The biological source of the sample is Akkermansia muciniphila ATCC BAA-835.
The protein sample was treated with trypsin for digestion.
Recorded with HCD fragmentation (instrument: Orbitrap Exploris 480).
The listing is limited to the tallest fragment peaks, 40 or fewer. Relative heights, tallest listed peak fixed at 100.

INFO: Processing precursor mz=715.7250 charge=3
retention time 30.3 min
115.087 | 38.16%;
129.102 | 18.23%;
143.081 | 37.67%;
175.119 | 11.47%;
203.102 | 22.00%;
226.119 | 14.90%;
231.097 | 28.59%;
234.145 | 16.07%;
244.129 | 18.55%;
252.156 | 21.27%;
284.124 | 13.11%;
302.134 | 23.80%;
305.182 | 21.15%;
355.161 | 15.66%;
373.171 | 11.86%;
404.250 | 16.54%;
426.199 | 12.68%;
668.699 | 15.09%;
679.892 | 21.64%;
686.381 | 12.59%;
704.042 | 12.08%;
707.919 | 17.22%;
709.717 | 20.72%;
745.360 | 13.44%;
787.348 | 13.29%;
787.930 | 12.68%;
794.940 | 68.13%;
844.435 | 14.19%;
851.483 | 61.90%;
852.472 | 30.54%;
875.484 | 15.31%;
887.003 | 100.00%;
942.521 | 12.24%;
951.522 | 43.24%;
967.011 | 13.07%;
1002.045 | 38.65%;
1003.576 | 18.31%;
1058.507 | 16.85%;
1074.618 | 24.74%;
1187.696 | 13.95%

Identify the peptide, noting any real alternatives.
AATEALC[Propionamide]NLLAKEDKVVASK
Certainty: 90%

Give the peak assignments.
115.087 → a2
129.102 → y1-H2O
143.081 → b2
203.102 → internal TE-CO
226.119 → b3-H2O
231.097 → internal TE
234.145 → y2
244.129 → b3
284.124 → internal ATE-H2O
302.134 → internal ATE
305.182 → y3
355.161 → b4-H2O
373.171 → b4
404.250 → y4
426.199 → b5-H2O
707.919 → y13²⁺
709.717 → precursor-H2O³⁺
794.940 → y14²⁺
851.483 → y15²⁺
875.484 → y8
887.003 → y16²⁺
942.521 → y17-H2O²⁺
951.522 → y17²⁺
1002.045 → y18²⁺
1003.576 → y9
1074.618 → y10
1187.696 → y11

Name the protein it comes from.
YlbF family regulator (Amuc_1588, B2ULM1), residues 12 to 31.

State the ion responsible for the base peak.
mz=887.003; ion=y16²⁺; description=the last 16 residues (ALCNLLAKEDKVVASK), charge 2+

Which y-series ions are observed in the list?
y2, y3, y4, y8, y9, y10, y11, y13, y14, y15, y16, y17 and y18.

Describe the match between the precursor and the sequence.
The calculated m/z equals 715.7243; accordingly, the error equals +1.0 ppm.